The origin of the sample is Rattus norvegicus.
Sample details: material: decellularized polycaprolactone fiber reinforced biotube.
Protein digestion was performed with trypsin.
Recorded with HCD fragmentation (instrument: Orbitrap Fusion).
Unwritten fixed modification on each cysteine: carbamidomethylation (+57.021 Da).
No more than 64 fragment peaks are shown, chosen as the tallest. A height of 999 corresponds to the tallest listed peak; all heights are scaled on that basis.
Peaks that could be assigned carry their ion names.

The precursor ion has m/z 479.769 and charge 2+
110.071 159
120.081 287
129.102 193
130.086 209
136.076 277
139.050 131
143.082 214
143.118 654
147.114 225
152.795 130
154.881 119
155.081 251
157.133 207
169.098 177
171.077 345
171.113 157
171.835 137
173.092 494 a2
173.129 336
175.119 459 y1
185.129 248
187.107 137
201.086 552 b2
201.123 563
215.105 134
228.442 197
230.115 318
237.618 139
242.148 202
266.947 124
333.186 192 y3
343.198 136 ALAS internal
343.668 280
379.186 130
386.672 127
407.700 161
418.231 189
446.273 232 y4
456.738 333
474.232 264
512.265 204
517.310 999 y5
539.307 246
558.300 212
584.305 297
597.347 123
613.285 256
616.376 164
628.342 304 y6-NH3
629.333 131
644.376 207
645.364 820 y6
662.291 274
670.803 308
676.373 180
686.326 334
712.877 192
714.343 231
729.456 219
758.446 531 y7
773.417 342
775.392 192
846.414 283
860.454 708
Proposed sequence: AELQALASR
Estimated confidence: high
Molecular formula: C40H71N13O14; Calculated monoisotopic mass: 957.5243 Da; Bonds covered: 6 of 8; Source protein: C-type lectin domain family 10 member A (Clec10a, P49301); Order not fixed by the main ion series: A1-E2, A7-S8